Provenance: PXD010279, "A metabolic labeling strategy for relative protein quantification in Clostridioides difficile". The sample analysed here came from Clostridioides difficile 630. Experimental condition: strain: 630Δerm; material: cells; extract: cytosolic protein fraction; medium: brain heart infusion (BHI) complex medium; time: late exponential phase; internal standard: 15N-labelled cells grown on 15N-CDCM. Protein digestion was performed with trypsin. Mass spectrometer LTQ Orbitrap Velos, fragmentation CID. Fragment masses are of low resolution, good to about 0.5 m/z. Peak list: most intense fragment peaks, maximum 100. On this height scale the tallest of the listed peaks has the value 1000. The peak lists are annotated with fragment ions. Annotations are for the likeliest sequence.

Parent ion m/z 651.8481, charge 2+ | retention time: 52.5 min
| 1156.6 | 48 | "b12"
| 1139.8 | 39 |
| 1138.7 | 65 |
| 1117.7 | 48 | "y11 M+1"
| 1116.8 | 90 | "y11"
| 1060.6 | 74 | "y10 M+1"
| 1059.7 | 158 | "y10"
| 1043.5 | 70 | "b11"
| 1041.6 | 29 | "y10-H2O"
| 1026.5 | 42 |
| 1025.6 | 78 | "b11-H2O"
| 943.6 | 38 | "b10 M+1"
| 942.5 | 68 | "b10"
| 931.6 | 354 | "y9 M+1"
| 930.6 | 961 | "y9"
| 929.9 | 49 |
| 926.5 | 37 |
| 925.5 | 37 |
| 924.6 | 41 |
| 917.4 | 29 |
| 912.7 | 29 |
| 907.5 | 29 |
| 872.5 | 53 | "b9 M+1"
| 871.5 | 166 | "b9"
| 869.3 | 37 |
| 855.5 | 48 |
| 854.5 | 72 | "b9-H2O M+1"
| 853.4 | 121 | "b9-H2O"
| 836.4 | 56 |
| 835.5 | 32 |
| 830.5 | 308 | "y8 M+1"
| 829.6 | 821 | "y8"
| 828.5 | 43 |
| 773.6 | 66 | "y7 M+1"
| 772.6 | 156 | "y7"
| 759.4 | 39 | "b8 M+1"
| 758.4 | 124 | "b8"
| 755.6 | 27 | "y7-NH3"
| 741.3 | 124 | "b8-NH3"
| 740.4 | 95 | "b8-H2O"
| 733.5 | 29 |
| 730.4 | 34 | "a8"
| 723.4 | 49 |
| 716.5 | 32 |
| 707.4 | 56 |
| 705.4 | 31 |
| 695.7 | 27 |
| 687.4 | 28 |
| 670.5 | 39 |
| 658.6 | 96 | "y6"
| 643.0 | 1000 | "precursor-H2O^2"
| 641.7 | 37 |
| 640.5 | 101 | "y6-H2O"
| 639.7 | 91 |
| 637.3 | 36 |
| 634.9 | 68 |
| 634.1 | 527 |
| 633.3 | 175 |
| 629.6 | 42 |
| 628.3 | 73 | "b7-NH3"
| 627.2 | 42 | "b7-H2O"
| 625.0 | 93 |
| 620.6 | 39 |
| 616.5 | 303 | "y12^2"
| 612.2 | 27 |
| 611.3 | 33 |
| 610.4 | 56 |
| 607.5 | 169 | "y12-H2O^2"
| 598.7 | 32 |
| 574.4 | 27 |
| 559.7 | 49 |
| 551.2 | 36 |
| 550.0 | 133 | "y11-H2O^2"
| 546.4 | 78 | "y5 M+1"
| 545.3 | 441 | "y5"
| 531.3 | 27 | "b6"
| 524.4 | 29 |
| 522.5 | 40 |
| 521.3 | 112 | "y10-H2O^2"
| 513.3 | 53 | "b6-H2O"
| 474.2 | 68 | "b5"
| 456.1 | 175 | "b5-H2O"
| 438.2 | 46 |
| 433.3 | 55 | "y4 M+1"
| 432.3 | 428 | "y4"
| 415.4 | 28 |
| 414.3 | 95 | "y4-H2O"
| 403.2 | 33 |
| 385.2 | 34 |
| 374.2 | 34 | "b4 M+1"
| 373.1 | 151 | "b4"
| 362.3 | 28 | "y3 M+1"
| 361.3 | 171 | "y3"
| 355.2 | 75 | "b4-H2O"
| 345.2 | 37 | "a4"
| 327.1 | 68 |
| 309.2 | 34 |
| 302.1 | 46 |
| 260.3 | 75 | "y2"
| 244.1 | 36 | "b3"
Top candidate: AN[+0.9840]GETGNIIATLK (prob. 0.95)
Mods: deamidation on N2 | Matched intensity: 76% | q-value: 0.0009 | Protein: Peptidase T, M20B family (CD630_35210, Q181C0) | Location: 51-63 | Taxon: Clostridioides difficile | Measured neutral mass: 1301.682 Da